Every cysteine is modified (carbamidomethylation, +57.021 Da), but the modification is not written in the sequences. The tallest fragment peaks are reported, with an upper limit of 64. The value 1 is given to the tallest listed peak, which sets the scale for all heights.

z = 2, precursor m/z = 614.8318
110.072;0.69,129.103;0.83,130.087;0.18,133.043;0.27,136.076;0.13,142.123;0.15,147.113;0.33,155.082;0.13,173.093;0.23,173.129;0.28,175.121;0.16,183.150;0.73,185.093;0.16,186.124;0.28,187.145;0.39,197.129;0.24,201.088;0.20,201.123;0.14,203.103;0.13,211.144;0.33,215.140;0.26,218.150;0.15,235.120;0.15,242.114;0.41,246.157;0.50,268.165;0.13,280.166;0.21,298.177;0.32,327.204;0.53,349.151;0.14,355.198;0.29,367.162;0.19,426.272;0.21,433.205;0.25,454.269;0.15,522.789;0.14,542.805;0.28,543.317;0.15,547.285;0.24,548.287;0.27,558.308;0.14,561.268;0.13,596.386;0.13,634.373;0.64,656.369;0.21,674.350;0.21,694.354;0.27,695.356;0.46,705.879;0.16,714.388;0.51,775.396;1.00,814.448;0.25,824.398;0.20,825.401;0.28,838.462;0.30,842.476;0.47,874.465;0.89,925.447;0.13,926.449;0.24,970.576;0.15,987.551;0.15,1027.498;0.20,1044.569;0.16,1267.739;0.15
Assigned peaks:
147.113	y_1 +K
433.205	y_4 +GND
561.268	y_5 +Q
674.350	y_6 +L
775.396	y_7 +T
874.465	y_8 +V
987.551	y_9 +I
542.805	y_10 2+ +P
242.114	b_3 +SGP
355.198	b_4 +I
454.269	b_5 +V
129.103	y_1-H2O
130.087	y_1-NH3
327.204	a_4
426.272	a_5
268.165	int(GPI)
Matches:
* SGPIVTLQGNDK (99%)
Modifications: none
Formula: C52H89N15O19
Calculated monoisotopic mass: 1227.6459 Da
Share of listed intensity explained: 33%
Bonds covered: 8 of 11
Source protein: Synaptopodin-2 (Synpo2, Q91YE8)
Position in protein: 206-217
Species: Mus musculus
Termini: one end was not made by the enzyme
Stretches of unproven order: S1-G2, G9-D11

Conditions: Source species: Mus musculus. Recorded for this sample: genotype: wild type; health: healthy. Peptides were generated by digestion with trypsin. MS/MS on Q Exactive HF-X, fragmentation by HCD.